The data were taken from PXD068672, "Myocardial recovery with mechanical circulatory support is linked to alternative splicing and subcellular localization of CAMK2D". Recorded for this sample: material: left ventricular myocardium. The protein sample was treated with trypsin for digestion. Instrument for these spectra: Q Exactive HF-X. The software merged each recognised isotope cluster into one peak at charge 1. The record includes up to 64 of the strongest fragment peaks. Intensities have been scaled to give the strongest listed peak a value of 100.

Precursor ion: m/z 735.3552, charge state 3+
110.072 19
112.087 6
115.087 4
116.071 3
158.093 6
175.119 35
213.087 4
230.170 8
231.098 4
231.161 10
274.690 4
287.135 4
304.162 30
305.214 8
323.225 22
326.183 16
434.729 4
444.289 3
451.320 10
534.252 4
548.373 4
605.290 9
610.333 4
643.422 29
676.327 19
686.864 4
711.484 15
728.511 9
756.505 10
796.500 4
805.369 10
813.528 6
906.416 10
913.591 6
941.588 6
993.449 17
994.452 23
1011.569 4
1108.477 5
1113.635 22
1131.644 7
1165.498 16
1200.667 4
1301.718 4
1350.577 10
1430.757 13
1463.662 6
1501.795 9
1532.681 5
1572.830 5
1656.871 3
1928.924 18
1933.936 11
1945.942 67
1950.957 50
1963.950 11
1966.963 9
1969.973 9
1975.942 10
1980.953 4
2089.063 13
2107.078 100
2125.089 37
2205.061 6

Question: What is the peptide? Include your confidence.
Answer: [+304.2071]-RLS[+79.9663]LGQGDSTEAATEER
Assignment confidence: almost certain

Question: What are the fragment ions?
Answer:
175.119 y1
304.162 y2
643.422 b3-H3PO4
1113.635 b8-H3PO4
676.327 y6
993.449 y9
1165.498 y11
1430.757 b11-H3PO4
805.369 y7
1350.577 y13
231.161 b1²⁺
906.416 y8
756.505 b4-H3PO4
1501.795 b12-H3PO4
605.290 y5
305.214 tag ion
112.087 imm. R-NH3
941.588 b6-H3PO4
813.528 b5-H3PO4
158.093 y1-NH3
1463.662 y14
1532.681 y15-H3PO4
1572.830 b13-H3PO4
1108.477 y10
287.135 y2-NH3
534.252 y4
1200.667 b9-H3PO4
1301.718 b10-H3PO4

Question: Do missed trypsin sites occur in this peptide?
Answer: Yes; the enzyme missed 1, after R1.

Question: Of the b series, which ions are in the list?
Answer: b1.